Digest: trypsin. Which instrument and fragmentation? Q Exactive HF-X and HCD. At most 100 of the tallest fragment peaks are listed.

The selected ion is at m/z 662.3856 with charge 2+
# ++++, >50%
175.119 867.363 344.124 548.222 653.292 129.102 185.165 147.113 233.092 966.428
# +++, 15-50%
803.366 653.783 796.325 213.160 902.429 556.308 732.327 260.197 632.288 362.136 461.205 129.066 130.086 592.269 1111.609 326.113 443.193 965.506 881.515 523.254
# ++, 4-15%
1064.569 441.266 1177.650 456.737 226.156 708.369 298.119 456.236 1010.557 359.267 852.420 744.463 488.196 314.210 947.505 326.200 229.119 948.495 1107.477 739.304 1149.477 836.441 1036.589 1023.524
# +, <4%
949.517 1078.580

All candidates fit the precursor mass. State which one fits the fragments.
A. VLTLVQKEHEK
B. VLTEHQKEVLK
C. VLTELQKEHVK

B (VLTEHQKEVLK).

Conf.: 0.99
Labelled peaks: 129.102 y1-H2O | 130.086 y1-NH3 | 147.113 y1 | 185.165 a2 | 213.160 b2 | 260.197 y2 | 314.210 b3 | 359.267 y3 | 441.266 y7^2+ | 556.308 y9^2+ | 708.369 b6 | 744.463 y6 | 881.515 y7 | 947.505 b8-H2O | 965.506 b8 | 1010.557 y8 | 1064.569 b9 | 1111.609 y9 | 1177.650 b10